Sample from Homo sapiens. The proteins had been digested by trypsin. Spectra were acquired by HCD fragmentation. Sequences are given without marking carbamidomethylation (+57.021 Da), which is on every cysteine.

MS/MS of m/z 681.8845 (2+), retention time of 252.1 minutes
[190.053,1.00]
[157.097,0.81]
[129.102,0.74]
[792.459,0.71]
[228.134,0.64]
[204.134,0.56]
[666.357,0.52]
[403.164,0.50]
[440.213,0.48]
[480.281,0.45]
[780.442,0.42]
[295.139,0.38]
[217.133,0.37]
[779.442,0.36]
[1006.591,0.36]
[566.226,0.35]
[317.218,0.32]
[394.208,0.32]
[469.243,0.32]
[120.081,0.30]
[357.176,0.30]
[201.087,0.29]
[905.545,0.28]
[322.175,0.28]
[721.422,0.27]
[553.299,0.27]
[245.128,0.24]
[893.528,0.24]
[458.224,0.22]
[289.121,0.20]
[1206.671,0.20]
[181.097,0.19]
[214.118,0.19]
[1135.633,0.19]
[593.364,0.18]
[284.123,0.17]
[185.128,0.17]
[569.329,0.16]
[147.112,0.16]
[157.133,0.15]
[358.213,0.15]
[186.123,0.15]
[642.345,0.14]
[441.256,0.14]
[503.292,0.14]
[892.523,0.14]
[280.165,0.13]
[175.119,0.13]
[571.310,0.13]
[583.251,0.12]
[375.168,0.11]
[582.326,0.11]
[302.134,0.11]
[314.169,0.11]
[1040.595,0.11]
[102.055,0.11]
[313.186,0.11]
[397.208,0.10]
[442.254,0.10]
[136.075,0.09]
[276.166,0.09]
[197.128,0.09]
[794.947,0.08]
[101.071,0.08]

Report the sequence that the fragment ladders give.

From precursor m/z 681.8845 and charge 2+, the neutral mass comes to 1361.754 Da.

The y series goes from the C-terminus, and its starting value is water plus a proton (19.018):
y1 147.112: +128.094 = K
y2 204.134: +57.022 = G
y3 317.218: +113.084 = L/I
y4 480.281: +163.063 = Y
y5 593.364: +113.083 = L/I
y6 721.422: +128.058 = Q
y7 792.459: +71.037 = A
y8 905.545: +113.086 = L/I
y9 1006.591: +101.046 = T
y10 1135.633: +129.042 = E
y11 1206.671: +71.038 = A
Last y -> MH+ (whole peptide): 156.09 = maybe R, or G + V; order not shown

b ladder as read from the N-terminus, with a proton (1.007) as the base:
b ion 157.097: +156.090 = maybe R, or G + V; order not shown
b ion 228.134: +71.037 = A
b ion 357.176: +129.042 = E
b ion 458.224: +101.048 = T
b ion 571.310: +113.086 = L/I
b ion 642.345: +71.035 = A

Putting the steps together: {156.090}AETLAQLYLGK. This is not a full sequence. I and L are not distinguished.

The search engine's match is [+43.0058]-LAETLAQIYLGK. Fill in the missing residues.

Gap 156.090 -> [+43.0058]-L (156.090)
Calculated mass 1361.755 Da; observed 1361.754 Da.

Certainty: near certain, 99%
Peak labels: 101.071: Q immonium | 102.055: E immonium | 129.102: a1 | 136.075: Y immonium | 147.112: y1 | 157.097: b1 | 157.133: int. LA-CO | 185.128: int. LA | 186.123: y2-H2O | 201.087: int. AE | 204.134: y2 | 228.134: b2 | 284.123: int. AET-H2O | 302.134: int. AET | 313.186: int. LAQ | 317.218: y3 | 357.176: b3 | 440.213: b4-H2O | 458.224: b4 | 480.281: y4 | 553.299: b5-H2O | 571.310: b5 | 593.364: y5 | 642.345: b6 | 721.422: y6 | 792.459: y7 | 905.545: y8 | 1006.591: y9 | 1135.633: y10 | 1206.671: y11